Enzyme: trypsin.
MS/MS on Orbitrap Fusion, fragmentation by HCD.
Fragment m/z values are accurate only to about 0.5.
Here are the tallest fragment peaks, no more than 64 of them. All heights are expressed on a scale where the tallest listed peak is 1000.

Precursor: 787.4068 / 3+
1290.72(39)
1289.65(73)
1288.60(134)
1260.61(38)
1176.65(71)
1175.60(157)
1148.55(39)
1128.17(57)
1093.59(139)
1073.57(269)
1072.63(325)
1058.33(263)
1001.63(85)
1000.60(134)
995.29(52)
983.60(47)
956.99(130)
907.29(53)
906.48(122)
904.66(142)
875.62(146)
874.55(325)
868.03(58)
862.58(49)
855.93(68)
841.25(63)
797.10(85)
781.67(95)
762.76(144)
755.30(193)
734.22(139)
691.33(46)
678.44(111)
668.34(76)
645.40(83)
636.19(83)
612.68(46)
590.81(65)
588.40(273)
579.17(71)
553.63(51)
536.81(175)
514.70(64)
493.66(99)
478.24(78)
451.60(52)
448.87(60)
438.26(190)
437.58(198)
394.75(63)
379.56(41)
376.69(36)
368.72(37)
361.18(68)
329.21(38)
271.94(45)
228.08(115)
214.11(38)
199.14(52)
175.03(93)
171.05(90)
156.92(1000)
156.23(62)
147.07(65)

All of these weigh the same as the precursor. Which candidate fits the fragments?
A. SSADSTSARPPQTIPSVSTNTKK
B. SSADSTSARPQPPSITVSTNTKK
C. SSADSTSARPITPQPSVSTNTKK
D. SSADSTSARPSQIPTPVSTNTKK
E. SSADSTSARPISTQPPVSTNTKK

Answer: D, SSADSTSARPSQIPTPVSTNTKK.

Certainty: near certain, 99%
Fragment annotation: 175.03 b2+, 228.08 b3-H2O+, 361.18 b4+, 536.81 y10++, 588.40 b12++, 636.19 b7+, 678.44 y6+, 781.67 p-H2O+++, 874.55 y8+, 875.62 y8+ iso1, 906.48 y17++, 956.99 y18++, 1000.60 y19++, 1058.33 y20++, 1072.63 y10+, 1073.57 y10+ iso1, 1093.59 y21++, 1128.17 y22-H2O++, 1175.60 b12+, 1176.65 b12+ iso1, 1288.60 b13+, 1289.65 b13+ iso1